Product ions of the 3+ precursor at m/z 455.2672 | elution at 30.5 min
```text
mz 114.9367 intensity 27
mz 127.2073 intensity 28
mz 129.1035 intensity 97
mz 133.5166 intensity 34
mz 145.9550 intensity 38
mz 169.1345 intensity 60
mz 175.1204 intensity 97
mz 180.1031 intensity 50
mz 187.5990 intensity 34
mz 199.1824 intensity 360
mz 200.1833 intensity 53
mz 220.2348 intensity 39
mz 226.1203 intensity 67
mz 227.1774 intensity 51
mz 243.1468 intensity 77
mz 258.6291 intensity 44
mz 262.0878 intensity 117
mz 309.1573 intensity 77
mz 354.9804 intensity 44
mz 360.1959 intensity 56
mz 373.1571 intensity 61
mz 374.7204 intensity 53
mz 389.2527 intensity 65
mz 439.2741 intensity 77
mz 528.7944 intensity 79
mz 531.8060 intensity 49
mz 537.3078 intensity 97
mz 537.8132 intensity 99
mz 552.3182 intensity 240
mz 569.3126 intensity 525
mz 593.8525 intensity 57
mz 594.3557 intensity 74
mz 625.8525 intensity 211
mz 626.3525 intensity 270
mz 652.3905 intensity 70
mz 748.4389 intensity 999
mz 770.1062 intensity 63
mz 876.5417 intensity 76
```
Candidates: {"IIM(ox)NKPVYITR": "99%"}
Elemental formula: C62H106N16O16S
Intensity explained: 73%
Bonds covered: 7 of 10
From protein: Carbonic anhydrase-related protein 10 (CA10, Q9NS85)
Residues: 251-261
Protein's organism: Homo sapiens
Observed mass: 1362.780 Da
Assigned peaks: 175.1204 y1, 199.1824 a2, 200.1833 a2 isotope, 227.1774 b2, 243.1468 int NK, 262.0878 int M(ox)N, 360.1959 int PVY, 374.7204 y6^2+, 389.2527 y3, 552.3182 y4, 569.3126 y9^2+, 593.8525 y10-64^2+, 594.3557 y10-64^2+ isotope, 625.8525 y10^2+, 626.3525 y10^2+ isotope, 748.4389 y6, 876.5417 y7

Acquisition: The sample was prepared from Homo sapiens. Spectra were acquired by HCD fragmentation.